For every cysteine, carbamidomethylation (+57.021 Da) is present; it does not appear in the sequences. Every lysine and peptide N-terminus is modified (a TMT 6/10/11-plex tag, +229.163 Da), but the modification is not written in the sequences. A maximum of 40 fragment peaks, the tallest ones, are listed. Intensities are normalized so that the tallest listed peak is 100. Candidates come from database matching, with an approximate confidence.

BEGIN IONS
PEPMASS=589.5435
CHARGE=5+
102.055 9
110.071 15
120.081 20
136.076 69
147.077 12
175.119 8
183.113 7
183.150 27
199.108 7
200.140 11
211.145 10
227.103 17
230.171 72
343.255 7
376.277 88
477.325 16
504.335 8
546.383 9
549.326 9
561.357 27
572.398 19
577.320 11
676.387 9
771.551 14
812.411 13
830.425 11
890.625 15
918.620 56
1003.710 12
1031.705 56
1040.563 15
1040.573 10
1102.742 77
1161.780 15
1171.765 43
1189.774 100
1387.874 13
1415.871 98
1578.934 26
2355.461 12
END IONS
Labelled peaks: 102.055 is immonium E, 120.081 is immonium F, 136.076 is immonium Y, 147.077 is y1, 183.150 is internal LP-CO, 199.108 is internal PE-CO, 211.145 is internal LP, 227.103 is internal PE, 230.171 is tag ion, 343.255 is b1, 504.335 is y2, 561.357 is y3, 771.551 is b3, 812.411 is y6-NH3, 890.625 is a4, 918.620 is b4, 1003.710 is a5, 1031.705 is b5, 1102.742 is b6, 1161.780 is a7, 1171.765 is b7-H2O, 1189.774 is b7, 1387.874 is a9, 1415.871 is b9, 1578.934 is b10
Likeliest peptide: LKAFLASPEYVNLPINGN(-17.03)GKQ
Confidence: speculative
Not ruled out: LKAFLASPEYVNLPIN(-17.03)GNGKQ - speculative

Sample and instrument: Organism: Homo sapiens. Conditions of this sample: strain: iPSC line with NKX2-1 GFP and SFTPC tdTomato reporters; material: iPSC-derived alveolar epithelial type 2 cells; genotype: doxycycline-inducible KRAS G12D in AAVS1; extract: whole proteome; tmt mix: doxycycline vs vehicle. The proteins had been digested by trypsin. Run on Q Exactive HF-X. The peak lists were processed by MaxQuant, which moves fragments of known charge to their 1+ m/z.